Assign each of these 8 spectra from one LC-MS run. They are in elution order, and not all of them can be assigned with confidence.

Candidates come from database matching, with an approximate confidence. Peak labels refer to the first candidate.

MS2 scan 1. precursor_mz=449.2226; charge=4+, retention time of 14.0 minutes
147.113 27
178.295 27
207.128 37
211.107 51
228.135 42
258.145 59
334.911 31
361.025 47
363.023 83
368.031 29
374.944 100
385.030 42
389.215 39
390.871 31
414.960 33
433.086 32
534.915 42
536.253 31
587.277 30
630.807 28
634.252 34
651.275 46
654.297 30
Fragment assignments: y_1 +K at 147.113 | y_3 +NQ at 389.215 | y_4 +M(+15.99) at 536.253 | y_5 +D at 651.275 | b_2 +VQ at 228.135 | b_6³⁺ at 258.145 | y_5-CH4SO at 587.277 | y_5-NH3 at 634.252 | b_2-NH3 at 211.107
Plausible peptides: {"VQKSSK(+114.04)ELEDM(+15.99)NQK": "55%", "VQK(+114.04)SSKELEDM(+15.99)NQK": "35%"}
The fragments leave the site open.
Organism: Mus musculus

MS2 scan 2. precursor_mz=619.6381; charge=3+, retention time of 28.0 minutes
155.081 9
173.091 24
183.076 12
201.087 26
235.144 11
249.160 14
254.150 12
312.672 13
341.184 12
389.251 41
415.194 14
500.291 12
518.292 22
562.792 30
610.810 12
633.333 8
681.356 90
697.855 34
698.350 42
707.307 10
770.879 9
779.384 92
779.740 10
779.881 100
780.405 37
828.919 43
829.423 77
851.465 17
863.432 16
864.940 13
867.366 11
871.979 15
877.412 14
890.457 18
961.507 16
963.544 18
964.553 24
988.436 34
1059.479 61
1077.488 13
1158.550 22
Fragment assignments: y_2 +K(+114.04)K at 389.251 | y_3 +E at 518.292 | y_4 +Y at 681.356 | y_4²⁺ at 341.184 | y_6 +AV at 851.465 | y_9²⁺ +REE at 633.333 | y_10²⁺ +E at 697.855 | y_11²⁺ +Y at 779.384 | y_12²⁺ +V at 828.919 | b_2 +EA at 201.087 | b_7 at 877.412 | b_9 +EA at 1077.488 | y_3-H2O at 500.291 | y_11-NH3²⁺ at 770.879 | b_2-H2O at 183.076 | b_8-H2O at 988.436 | b_9-H2O at 1059.479 | b_10-H2O at 1158.550 | a_2 at 173.091 | ERE internal at 415.194 | y_10²⁺+i at 698.350 | y_11²⁺+i at 779.881 | y_12²⁺+i at 829.423
Plausible peptides: {"EAVYEREEAVYEK(+114.04)K": "85%", "EAVYEREEAVYEKK(+114.04)": "10%"}
The fragments leave the site open.
Formula: C81H125N21O29
Precursor error: -1.5 ppm
Backbone bonds with an ion: 10 of 13
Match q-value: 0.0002
Organism: Mus musculus
Order taken from the database: E1-A2, R6-E7, K13-K14

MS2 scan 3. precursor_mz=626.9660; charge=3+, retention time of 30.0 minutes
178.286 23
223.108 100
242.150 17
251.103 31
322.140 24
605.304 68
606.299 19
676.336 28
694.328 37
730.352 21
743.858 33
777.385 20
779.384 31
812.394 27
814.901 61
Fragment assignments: y_10²⁺ at 694.328 | y_11²⁺ +V at 743.858 | y_12²⁺ +A at 779.384 | y_13²⁺ +A at 814.901 | b_2 +SY at 251.103 | b_3 +A at 322.140 | a_2 at 223.108 | AAV internal at 242.150
Plausible peptides: {"SYAAVVTNC(+57.02)HK(+114.04)NSWK": "80%", "SYAAVVTNC(+57.02)HKNSWK(+114.04)": "5%"}
The fragments leave the site open.

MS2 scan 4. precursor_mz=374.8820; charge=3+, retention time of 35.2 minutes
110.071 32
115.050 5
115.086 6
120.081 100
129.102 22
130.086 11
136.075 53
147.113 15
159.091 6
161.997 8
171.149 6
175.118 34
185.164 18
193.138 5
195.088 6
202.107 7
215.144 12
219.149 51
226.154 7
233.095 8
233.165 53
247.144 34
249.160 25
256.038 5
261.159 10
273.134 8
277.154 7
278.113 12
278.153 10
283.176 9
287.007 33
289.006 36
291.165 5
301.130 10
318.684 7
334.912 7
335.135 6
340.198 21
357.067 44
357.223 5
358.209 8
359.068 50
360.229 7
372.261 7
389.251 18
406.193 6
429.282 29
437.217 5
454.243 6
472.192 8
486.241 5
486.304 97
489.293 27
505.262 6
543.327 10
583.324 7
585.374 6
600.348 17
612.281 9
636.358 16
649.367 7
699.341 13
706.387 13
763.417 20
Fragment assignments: y_1 +K at 147.113 | y_2 +K(+114.04) at 389.251 | y_3 +P at 486.304 | y_4 +N at 600.348 | y_5 +Y at 763.417 | b_2 +VF at 247.144 | b_3 +I at 360.229 | y_1-H2O at 129.102 | y_1-NH3 at 130.086 | y_4-NH3 at 583.324 | a_2 at 219.149 | NPK(+114.04) internal at 454.243 | Imm-F at 120.081 | Imm-Y at 136.075
Plausible peptides: {"VFIYNPK(+114.04)K": "99%"}
Formula: C54H83N13O13
Precursor error: +0.7 ppm
Backbone bonds with an ion: 6 of 7
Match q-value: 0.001
Organism: Mus musculus
Order taken from the database: V1-F2

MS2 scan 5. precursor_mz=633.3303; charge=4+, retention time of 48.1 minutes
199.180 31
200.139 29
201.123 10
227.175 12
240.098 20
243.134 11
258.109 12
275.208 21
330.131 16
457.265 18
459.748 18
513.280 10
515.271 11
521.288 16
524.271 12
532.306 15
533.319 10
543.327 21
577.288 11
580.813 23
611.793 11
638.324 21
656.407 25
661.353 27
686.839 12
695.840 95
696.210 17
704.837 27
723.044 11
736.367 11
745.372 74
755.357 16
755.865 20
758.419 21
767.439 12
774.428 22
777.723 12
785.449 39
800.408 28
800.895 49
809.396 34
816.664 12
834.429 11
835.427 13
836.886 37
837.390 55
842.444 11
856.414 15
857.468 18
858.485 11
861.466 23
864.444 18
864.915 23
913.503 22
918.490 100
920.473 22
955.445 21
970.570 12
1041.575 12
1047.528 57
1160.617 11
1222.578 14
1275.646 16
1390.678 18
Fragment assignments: y_2 +KK at 275.208 | y_4 +QE at 532.306 | y_5 +E at 661.353 | y_6 +L at 774.428 | y_7 +S at 861.466 | y_8 +G at 918.490 | y_8²⁺ at 459.748 | y_9 +E at 1047.528 | y_9²⁺ at 524.271 | y_10 +L at 1160.617 | y_10²⁺ at 580.813 | y_11 +D at 1275.646 | y_11²⁺ at 638.324 | y_12 +D at 1390.678 | y_12²⁺ at 695.840 | y_13²⁺ +V at 745.372 | y_14²⁺ +Q at 809.396 | y_19³⁺ at 777.723 | b_2 +AK at 200.139 | b_4 +TK(+114.04) at 543.327 | b_5 +L at 656.407 | b_6 +E at 785.449 | b_7 +Q at 913.503 | b_7²⁺ at 457.265 | b_8 +Q at 1041.575 | b_8²⁺ at 521.288 | b_14²⁺ at 835.427 | y_9-H2O²⁺ at 515.271 | y_12-H2O²⁺ at 686.839 | y_13-H2O²⁺ at 736.367 | y_14-H2O²⁺ at 800.408 | y_14-NH3²⁺ at 800.895 | y_15-NH3²⁺ at 864.915 | b_6-H2O at 767.439 | SL internal at 201.123 | EQ-H2O internal at 240.098 | LE internal at 243.134 | EQ internal at 258.109 | VDD internal at 330.131
Plausible peptides: {"AKTK(+114.04)LEQQVDDLEGSLEQEKK": "90%", "AK(+114.04)TKLEQQVDDLEGSLEQEKK": "5%"}
The fragments leave the site open.
Formula: C106H180N30O41
Precursor error: -0.1 ppm
Backbone bonds with an ion: 16 of 20
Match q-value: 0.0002
Order taken from the database: A1-K2, T3-K4, Q18-E19

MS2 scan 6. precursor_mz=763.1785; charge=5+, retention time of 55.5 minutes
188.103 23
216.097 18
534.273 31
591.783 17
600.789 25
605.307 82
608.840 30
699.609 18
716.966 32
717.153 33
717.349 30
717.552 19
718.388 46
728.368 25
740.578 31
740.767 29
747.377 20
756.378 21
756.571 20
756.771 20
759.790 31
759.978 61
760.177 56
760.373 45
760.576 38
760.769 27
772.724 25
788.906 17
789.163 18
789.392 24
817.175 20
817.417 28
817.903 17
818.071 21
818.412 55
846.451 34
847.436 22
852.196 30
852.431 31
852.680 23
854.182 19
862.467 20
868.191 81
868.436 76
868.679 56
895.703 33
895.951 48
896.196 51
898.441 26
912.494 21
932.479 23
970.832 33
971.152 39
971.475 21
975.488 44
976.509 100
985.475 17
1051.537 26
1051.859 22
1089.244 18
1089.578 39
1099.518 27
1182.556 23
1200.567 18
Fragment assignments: y_4 at 534.273 | y_5 +A at 605.307 | y_6 +L at 718.388 | y_7 +Q at 846.451 | y_8 +E at 975.488 | y_10²⁺ +LK at 608.840 | y_21³⁺ at 818.071 | b_2 +NT at 216.097 | b_20³⁺ at 789.392 | a_2 at 188.103 | y_21³⁺+i at 818.412
Plausible peptides: {"NTQGM(+15.99)LK(+114.04)DTQLHLDDALRGQDDLKEQLAMVER": "80%", "NTQGM(+15.99)LKDTQLHLDDALRGQDDLK(+114.04)EQLAMVER": "5%"}
The fragments leave the site open.
Organism: Mus musculus

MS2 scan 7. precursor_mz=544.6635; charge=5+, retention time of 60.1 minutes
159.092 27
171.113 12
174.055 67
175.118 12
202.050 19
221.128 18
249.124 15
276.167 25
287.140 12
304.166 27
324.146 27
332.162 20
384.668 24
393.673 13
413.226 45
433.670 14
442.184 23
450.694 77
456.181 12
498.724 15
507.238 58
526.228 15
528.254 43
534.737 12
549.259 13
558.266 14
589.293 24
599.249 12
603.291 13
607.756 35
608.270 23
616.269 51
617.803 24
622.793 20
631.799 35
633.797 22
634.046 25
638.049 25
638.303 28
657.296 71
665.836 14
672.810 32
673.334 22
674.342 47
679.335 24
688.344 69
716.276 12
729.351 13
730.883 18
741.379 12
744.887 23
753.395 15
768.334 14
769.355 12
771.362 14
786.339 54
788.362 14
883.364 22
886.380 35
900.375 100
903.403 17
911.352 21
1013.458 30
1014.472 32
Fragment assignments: y_5 at 657.296 | y_6 +E at 786.339 | y_6²⁺ at 393.673 | y_7 +N at 900.375 | y_7²⁺ at 450.694 | y_8 +L at 1013.458 | y_8²⁺ at 507.238 | b_16³⁺ at 688.344 | y_6-H2O at 768.334 | y_6-H2O²⁺ at 384.668 | y_7-NH3 at 883.364 | y_7-NH3²⁺ at 442.184 | y_8-NH3²⁺ at 498.724
Plausible peptides: {"LNFLESK(+114.04)FSLHEM(+15.99)LNEM(+15.99)SEFK": "60%", "anything else": "40%"}

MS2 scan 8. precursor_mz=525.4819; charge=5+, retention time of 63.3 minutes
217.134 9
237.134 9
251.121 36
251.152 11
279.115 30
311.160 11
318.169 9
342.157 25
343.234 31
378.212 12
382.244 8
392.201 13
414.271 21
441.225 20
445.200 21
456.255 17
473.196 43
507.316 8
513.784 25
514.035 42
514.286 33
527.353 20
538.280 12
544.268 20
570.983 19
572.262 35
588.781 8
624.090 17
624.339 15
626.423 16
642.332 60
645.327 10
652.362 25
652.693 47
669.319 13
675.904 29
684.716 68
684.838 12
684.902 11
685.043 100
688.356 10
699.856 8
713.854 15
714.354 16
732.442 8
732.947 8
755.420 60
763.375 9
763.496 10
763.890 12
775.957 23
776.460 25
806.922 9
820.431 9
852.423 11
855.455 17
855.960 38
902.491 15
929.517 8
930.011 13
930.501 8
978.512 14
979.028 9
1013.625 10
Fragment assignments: y_3 +PVK at 343.234 | y_4 +A at 414.271 | y_5 +I at 527.353 | y_6 +V at 626.423 | y_7²⁺ +H at 382.244 | y_9 +HL at 1013.625 | y_9²⁺ at 507.316 | y_12²⁺ +SHL at 675.904 | y_13²⁺ +I at 732.442 | y_14²⁺ +S at 775.957 | y_15³⁺ +C(+57.02) at 570.983 | y_16²⁺ +F at 929.517 | y_17³⁺ +P at 652.362 | y_18³⁺ +P at 684.716 | b_4 at 473.196 | b_5 +V at 572.262 | b_6 +P at 669.319 | a_4 at 445.200 | a_5 at 544.268 | GFH internal at 342.157 | GFHV internal at 441.225 | y_17³⁺+i at 652.693 | y_13²⁺+i at 732.947 | y_14²⁺+i at 776.460 | y_16²⁺+i at 930.011
Plausible peptides: {"MGFHVPPFC(+57.02)SISHLHLHVIAPVK": "99%"}
Formula: C123H187N33O27S2
Precursor error: +0.6 ppm
Backbone bonds with an ion: 14 of 22
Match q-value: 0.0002
Organism: Mus musculus
Order taken from the database: M1-H4, S12-L14, H15-L16, P21-K23

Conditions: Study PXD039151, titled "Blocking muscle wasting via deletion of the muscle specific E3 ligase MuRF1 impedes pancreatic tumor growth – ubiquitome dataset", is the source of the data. The biological material was derived from Mus musculus. The sample was digested using trypsin. Instrument: Orbitrap Fusion Lumos, HCD.